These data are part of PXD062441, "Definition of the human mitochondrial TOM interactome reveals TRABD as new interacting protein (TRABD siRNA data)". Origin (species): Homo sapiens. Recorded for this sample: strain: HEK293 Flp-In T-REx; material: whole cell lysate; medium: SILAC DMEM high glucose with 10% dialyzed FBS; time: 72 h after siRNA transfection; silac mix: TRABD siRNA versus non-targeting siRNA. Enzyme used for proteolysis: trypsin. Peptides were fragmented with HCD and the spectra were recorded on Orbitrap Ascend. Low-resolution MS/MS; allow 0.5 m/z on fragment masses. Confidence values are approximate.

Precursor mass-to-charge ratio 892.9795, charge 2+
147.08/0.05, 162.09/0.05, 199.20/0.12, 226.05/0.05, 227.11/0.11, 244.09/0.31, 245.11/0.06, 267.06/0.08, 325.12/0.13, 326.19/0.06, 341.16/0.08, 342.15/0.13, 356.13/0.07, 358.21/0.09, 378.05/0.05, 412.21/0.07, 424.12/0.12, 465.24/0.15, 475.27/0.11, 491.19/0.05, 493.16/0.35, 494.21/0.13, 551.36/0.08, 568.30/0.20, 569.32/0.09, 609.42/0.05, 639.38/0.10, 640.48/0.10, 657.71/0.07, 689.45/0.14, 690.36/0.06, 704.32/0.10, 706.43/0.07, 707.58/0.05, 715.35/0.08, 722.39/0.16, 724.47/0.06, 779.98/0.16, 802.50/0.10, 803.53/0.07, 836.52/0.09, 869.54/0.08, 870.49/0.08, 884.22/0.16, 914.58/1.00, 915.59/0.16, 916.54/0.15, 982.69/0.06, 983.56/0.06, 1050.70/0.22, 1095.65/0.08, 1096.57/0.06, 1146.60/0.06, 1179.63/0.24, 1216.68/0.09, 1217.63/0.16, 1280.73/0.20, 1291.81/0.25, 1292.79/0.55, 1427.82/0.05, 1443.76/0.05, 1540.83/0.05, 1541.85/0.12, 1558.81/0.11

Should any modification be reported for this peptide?
Yes, it is modified: a heavy SILAC label on K7 and a heavy SILAC label on R14.

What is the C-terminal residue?
The residue is arginine (R).

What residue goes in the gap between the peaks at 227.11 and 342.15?
Observed 115.04, residue mass 115.03, matched to aspartate (D).

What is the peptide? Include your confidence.
LLDYTEK[Label:13C(6)15N(2)]PLYENLR[Label:13C(6)15N(4)] (0.99)

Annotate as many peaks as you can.
mz,ion
412.21,y3
704.32,y5
914.58,y7
1050.70,y8
1179.63,y9
1280.73,y10
1443.76,y11
722.39,y11(2+)
1558.81,y12
779.98,y12(2+)
836.52,y13(2+)
227.11,b2
342.15,b3
1540.83,y12-H2O
1541.85,y12-NH3
199.20,a2
1216.68,a10
884.22,precursor-H2O(2+)
915.59,y7+i

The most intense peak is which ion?
The ion y7 accounts for m/z 914.58: the last 7 residues (PLYENLR), charge 1+.